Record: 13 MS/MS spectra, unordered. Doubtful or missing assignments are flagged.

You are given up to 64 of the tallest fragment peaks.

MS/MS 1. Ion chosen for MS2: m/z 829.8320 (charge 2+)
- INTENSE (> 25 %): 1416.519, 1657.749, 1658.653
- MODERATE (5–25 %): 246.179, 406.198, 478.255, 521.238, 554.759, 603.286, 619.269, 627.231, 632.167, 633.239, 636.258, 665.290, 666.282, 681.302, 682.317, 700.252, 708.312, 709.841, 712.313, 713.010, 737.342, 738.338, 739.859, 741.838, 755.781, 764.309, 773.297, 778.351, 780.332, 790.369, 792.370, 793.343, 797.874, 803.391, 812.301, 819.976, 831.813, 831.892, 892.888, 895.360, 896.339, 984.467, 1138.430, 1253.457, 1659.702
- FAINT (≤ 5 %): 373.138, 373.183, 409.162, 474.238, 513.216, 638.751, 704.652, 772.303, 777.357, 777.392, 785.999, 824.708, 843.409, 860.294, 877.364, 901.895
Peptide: IEYDDQN[+0.9840]DGSC[+57.0215]DVK [98%]
Molecular formula: C66H99N17O31S
Monoisotopic mass: 1657.6414 Da
Precursor error: +4.9 ppm
Peak annotations: {"246.179": "y2", "521.238": "y4", "665.290": "y6", "780.332": "y7", "895.360": "y8", "1253.457": "y11", "627.231": "y11²⁺", "1416.519": "y12", "773.297": "y13²⁺", "406.198": "b3", "636.258": "b5", "764.309": "b6", "1138.430": "b10", "700.252": "y12-NH3²⁺", "1658.653": "p"}

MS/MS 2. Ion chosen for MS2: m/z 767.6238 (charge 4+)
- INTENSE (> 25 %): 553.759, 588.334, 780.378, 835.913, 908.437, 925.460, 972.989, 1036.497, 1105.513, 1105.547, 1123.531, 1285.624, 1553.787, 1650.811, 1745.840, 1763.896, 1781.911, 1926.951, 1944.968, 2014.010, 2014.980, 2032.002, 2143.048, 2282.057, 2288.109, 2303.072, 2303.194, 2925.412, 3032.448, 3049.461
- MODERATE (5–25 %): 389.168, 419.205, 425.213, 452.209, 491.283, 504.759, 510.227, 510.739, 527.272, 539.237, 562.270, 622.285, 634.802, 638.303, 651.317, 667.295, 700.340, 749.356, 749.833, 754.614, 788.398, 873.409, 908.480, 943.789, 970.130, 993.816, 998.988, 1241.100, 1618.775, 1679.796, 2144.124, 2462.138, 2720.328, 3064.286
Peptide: AAVSHWQQQSYLDSGIHSGAT[-18.0106]TTAPSLSGK [10%] or AAVSHWQQQSYLDSGIHSGATT[-18.0106]TAPSLSGK [10%] or AAVSHWQQQSYLDSGIHSGATTT[-18.0106]APSLSGK [10%] or AAVSHWQQQSYLDSGIHS[-18.0106]GATTTAPSLSGK [5%] or another sequence or form [65%]
Positional isomers that this scan does not fully resolve.
Peak annotations, taking the likeliest candidate: {"491.283": "y5", "588.334": "y6", "1553.787": "y17", "1781.911": "y19", "1944.968": "y20", "972.989": "y20²⁺", "2032.002": "y21", "2288.109": "y23", "2925.412": "y28", "780.378": "b7", "908.437": "b8", "1036.497": "b9", "1123.531": "b10", "562.270": "b10²⁺", "700.340": "b12²⁺", "1650.811": "y18-H2O", "1763.896": "y19-H2O", "1926.951": "y20-H2O", "2014.980": "y21-NH3", "2143.048": "y22-NH3", "1105.513": "b10-H2O", "553.759": "b10-NH3²⁺", "2462.138": "b24-H2O", "539.237": "int(SHWQ)"}

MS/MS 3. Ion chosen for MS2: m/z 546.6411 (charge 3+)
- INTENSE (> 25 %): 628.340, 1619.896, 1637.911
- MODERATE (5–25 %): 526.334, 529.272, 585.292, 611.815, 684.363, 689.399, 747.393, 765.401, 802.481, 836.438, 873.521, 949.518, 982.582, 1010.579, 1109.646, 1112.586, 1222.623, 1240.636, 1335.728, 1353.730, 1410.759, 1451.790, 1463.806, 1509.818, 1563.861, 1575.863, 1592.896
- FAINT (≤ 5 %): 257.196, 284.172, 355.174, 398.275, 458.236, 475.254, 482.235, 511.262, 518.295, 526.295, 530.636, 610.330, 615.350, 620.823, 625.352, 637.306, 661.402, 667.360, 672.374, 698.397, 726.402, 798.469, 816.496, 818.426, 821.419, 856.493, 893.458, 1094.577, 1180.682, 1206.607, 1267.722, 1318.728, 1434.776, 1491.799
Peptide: [+57.0215]-KVIQYLAHVASSHK [65%] or K[+57.0215]VIQYLAHVASSHK [10%] or another sequence or form [25%]
Positional isomers that this scan does not fully resolve.
Peak annotations, taking the likeliest candidate: {"284.172": "y2", "458.236": "y4", "529.272": "y5", "628.340": "y6", "765.401": "y7", "836.438": "y8", "949.518": "y9", "1112.586": "y10", "1240.636": "y11", "620.823": "y11²⁺", "1353.730": "y12", "398.275": "b3", "526.334": "b4", "689.399": "b5", "802.481": "b6", "873.521": "b7", "1010.579": "b8", "1109.646": "b9", "1180.682": "b10", "1267.722": "b11", "1491.799": "b13", "511.262": "y5-H2O", "610.330": "y6-H2O", "747.393": "y7-H2O", "818.426": "y8-H2O", "1094.577": "y10-H2O", "1222.623": "y11-H2O", "611.815": "y11-H2O²⁺", "1335.728": "y12-H2O", "1434.776": "y13-H2O", "672.374": "b5-NH3", "856.493": "b7-NH3", "625.352": "b11-H2O²⁺", "257.196": "a2", "661.402": "a5", "982.582": "a8", "1463.806": "a13", "1637.911": "p", "518.295": "int(IQYL)"}

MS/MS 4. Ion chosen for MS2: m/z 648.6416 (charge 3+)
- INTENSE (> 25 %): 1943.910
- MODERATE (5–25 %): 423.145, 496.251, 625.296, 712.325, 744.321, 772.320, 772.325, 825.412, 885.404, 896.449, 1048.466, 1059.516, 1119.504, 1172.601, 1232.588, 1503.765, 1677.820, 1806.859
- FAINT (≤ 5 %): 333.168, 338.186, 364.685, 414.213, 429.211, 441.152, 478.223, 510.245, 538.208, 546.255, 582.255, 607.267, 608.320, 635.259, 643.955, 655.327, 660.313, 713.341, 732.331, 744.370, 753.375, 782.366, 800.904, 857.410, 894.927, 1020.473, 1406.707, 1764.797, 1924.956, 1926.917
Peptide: none found

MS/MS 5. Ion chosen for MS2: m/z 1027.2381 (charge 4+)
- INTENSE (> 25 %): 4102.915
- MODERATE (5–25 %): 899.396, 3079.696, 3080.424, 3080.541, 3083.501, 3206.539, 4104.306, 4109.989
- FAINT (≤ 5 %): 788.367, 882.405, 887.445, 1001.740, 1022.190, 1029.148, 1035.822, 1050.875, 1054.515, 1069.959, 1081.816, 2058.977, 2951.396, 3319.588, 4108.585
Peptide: LC[+57.0215]DDGPQLPASPNPTTTAHLSSHSHPSSIPVDPTDWGGR via the M+1 peak [60%] or another sequence or form [40%]
Peak annotations: {"788.367": "y7", "2951.396": "y28", "3206.539": "y31", "3319.588": "y32", "899.396": "b8"}

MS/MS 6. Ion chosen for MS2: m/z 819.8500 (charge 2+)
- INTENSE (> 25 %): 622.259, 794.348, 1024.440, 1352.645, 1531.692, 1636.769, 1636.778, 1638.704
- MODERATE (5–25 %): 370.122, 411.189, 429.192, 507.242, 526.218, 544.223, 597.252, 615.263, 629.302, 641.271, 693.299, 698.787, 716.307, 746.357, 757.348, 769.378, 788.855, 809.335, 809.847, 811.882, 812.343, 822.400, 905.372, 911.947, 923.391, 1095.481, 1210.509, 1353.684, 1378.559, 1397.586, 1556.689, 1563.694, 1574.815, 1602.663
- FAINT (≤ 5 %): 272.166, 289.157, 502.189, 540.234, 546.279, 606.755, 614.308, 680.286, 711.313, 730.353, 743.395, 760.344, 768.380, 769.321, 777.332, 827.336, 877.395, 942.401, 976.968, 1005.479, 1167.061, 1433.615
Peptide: ELE[+57.0215]DATETADAM[+15.9949]NR [70%] or another sequence or form [30%]
Peak annotations: {"289.157": "y2", "507.242": "y4", "622.259": "y5", "693.299": "y6", "794.348": "y7", "923.391": "y8", "1024.440": "y9", "1095.481": "y10", "1210.509": "y11", "698.787": "y12²⁺", "429.192": "b3", "544.223": "b4", "615.263": "b5", "716.307": "b6", "629.302": "y6-CH4SO", "730.353": "y7-CH4SO", "777.332": "y7-NH3", "905.372": "y8-H2O", "1378.559": "y12-H2O", "411.189": "b3-H2O", "526.218": "b4-H2O", "597.252": "b5-H2O", "827.336": "b7-H2O", "1638.704": "p"}

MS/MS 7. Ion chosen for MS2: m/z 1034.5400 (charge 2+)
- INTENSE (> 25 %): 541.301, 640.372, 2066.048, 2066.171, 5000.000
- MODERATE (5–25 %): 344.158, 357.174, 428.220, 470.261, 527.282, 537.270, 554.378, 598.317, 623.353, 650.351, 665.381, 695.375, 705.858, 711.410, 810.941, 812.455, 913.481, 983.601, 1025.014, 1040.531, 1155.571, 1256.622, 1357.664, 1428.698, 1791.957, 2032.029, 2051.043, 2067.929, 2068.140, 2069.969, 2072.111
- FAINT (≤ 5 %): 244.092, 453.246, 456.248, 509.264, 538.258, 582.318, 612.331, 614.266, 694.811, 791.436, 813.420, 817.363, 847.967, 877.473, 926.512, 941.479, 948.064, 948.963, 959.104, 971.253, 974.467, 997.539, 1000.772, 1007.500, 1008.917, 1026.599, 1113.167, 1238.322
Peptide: ENIIAVATTN[+0.9840]NLYIFQDK [85%] or ENIIAVATTNN[+0.9840]LYIFQDK [10%]
Positional isomers that this scan does not fully resolve.
Molecular formula: C93H146N22O31
Monoisotopic mass: 2067.0524 Da
Precursor error: +6.3 ppm
Peak annotations, taking the likeliest candidate: {"537.270": "y4", "650.351": "y5", "813.420": "y6", "926.512": "y7", "1040.531": "y8", "1155.571": "y9", "1256.622": "y10", "1357.664": "y11", "1428.698": "y12", "244.092": "b2", "357.174": "b3", "470.261": "b4", "541.301": "b5", "640.372": "b6", "711.410": "b7", "812.455": "b8", "705.858": "y12-H2O²⁺"}

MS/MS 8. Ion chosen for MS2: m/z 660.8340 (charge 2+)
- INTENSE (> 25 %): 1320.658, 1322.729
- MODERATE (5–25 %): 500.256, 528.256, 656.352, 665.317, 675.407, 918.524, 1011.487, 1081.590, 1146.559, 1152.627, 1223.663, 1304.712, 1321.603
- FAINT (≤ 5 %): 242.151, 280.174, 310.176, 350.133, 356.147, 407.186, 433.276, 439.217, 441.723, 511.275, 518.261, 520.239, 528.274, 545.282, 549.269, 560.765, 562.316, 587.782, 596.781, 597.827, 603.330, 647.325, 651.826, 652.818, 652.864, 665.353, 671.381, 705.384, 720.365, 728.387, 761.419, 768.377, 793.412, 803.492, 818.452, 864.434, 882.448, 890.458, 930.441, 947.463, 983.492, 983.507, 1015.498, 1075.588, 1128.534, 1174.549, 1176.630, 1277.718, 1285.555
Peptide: [+57.0215]-HLGYKPEEYK [25%] or H[+57.0215]LGYKPEEYK [15%] or another sequence or form [60%]
Positional isomers that this scan does not fully resolve.
Peak annotations, taking the likeliest candidate: {"310.176": "y2", "439.217": "y3", "665.317": "y5", "793.412": "y6", "528.256": "b4", "656.352": "b5", "882.448": "b7", "441.723": "b7²⁺", "1011.487": "b8", "1174.549": "b9", "587.782": "b9²⁺", "864.434": "b7-H2O", "280.174": "a2", "983.492": "a8", "1146.559": "a9", "651.826": "p-H2O²⁺", "1320.658": "p"}

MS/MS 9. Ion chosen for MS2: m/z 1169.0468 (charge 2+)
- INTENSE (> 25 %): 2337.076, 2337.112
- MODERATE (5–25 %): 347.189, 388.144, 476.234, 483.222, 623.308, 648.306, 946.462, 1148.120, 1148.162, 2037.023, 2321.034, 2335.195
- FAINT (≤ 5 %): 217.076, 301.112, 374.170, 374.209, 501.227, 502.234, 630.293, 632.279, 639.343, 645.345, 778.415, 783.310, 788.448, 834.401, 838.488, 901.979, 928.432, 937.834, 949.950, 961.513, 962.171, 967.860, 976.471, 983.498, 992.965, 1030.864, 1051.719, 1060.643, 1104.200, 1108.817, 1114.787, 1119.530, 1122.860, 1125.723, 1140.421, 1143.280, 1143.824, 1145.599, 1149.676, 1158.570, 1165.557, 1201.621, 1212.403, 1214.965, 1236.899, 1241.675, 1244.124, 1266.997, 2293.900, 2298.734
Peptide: [+57.0215]-GGESIFGQLYGDQASFFEAEK [35%] or another sequence or form [65%]
Peak annotations: {"347.189": "y3", "476.234": "y4", "623.308": "y5", "928.432": "y8", "301.112": "b3", "388.144": "b4", "501.227": "b5", "648.306": "b6", "946.462": "b9", "483.222": "b5-H2O", "630.293": "b6-H2O"}

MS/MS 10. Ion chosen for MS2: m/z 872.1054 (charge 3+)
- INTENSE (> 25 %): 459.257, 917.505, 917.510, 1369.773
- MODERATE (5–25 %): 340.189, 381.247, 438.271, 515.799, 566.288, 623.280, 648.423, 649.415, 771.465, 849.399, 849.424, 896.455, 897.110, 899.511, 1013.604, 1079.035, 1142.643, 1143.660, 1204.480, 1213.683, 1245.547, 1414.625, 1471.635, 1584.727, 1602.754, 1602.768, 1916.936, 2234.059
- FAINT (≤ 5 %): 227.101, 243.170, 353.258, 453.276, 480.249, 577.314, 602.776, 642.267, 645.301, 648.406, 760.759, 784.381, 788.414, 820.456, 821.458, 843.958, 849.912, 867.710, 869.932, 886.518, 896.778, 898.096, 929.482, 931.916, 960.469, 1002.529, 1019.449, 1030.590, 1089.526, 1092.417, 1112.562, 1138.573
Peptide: GIPLPTGDTS[+79.9663]PEPELLPGDPLPPPK [70%] or GIPLPTGDT[+79.9663]SPEPELLPGDPLPPPK [10%] or another sequence or form [20%]
Positional isomers that this scan does not fully resolve.
Peak annotations, taking the likeliest candidate: {"438.271": "y4", "648.406": "y6", "820.456": "y8", "917.510": "y9", "459.257": "y9²⁺", "1030.590": "y10", "515.799": "y10²⁺", "1369.773": "y13", "2234.059": "y21", "381.247": "b4", "1019.449": "b10", "1245.547": "b12", "1471.635": "b14", "1584.727": "b15", "227.101": "int(PE)", "340.189": "int(PEL)", "821.458": "y8+i"}

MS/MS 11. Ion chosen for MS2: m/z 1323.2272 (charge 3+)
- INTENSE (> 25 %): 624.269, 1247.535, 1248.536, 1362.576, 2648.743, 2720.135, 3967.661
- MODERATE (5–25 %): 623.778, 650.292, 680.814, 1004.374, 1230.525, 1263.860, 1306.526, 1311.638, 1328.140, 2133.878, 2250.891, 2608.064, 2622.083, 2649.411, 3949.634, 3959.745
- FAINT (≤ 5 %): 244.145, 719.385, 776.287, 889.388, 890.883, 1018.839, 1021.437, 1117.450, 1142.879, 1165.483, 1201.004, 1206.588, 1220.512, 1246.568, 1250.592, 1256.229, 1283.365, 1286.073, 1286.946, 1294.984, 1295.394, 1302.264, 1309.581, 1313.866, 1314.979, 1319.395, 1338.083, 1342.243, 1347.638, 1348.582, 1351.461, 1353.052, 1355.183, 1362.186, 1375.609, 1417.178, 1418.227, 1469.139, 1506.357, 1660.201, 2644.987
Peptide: DLIETC[+57.0215]C[+57.0215]AAGQQWAIDNDEC[+57.0215]QEIPEN[+0.9840]GAQSDIC[+57.0215]R [55%] or another sequence or form [45%]
Peak annotations: {"650.292": "y5", "1021.437": "y9", "1247.535": "y11", "624.269": "y11²⁺", "680.814": "y12²⁺", "889.388": "y15²⁺", "2250.891": "y19", "2608.064": "b22", "1230.525": "y11-NH3", "1117.450": "y19-NH3²⁺", "3967.661": "p"}

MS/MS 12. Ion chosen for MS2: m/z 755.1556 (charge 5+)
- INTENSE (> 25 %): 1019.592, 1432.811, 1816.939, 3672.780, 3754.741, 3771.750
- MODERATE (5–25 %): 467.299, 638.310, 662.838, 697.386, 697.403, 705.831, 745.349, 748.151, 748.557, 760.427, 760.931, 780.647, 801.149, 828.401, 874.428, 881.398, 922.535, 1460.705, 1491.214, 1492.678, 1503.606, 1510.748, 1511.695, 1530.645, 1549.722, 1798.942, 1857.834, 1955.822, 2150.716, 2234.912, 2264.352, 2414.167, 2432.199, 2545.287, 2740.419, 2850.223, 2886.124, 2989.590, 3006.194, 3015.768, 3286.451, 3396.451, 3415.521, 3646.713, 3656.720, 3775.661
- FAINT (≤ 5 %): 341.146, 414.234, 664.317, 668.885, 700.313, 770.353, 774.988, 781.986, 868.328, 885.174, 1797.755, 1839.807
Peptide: ESEKS[+79.9663]LENETLNKEEDC[+57.0215]HSPTSKPPKPDQPLK [45%] or ES[+79.9663]EKSLENETLNKEEDC[+57.0215]HSPTSKPPKPDQPLK [35%] or ESEKSLENET[+79.9663]LNKEEDC[+57.0215]HSPTSKPPKPDQPLK [5%] or another sequence or form [15%]
Positional isomers that this scan does not fully resolve.
Peak annotations, taking the likeliest candidate: {"697.386": "y6", "922.535": "y8", "1019.592": "y9", "1432.811": "y13", "760.427": "y14²⁺", "1816.939": "y16", "2432.199": "y21", "2545.287": "y22", "1955.822": "b16", "780.647": "b19³⁺", "2850.223": "b24", "3415.521": "b29", "467.299": "y4-H2O", "1798.942": "y16-H2O", "2414.167": "y21-H2O", "1857.834": "b16-H3PO4", "2234.912": "b18-H2O", "3771.750": "p", "341.146": "int(PDQ)", "414.234": "int(PTSK)", "760.931": "y14²⁺+i"}

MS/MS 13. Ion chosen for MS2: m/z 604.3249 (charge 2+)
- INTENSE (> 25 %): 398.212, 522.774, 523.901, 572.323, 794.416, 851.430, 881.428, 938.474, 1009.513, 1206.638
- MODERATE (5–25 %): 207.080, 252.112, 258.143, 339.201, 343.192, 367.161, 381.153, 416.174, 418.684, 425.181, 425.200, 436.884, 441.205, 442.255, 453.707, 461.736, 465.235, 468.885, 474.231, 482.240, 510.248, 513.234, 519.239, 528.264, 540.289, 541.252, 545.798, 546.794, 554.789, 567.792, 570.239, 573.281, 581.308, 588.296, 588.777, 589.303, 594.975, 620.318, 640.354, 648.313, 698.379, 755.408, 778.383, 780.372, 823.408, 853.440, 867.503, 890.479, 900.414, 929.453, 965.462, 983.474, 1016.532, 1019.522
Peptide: VVASGPGLEH[+57.0215]GK [70%] or another sequence or form [30%]
Peak annotations: {"398.212": "y3", "794.416": "y7", "851.430": "y8", "938.474": "y9", "1009.513": "y10", "554.789": "y11²⁺", "339.201": "b4-H2O", "258.143": "int(VAS)", "381.153": "int(EH[+57.0215]G)", "648.313": "int(PGLEH[+57.0215]G)"}

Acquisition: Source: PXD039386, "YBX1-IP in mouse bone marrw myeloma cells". Derived from Mus musculus. Sample conditions: material: bone marrow myeloma cells; treatment: immunoprecipitation with anti-YBX1 antibody; extract: YBX1 immunoprecipitate, in-gel trypsin digest. Protease used: trypsin. Tandem mass spectra were obtained on Q Exactive HF by means of CID fragmentation.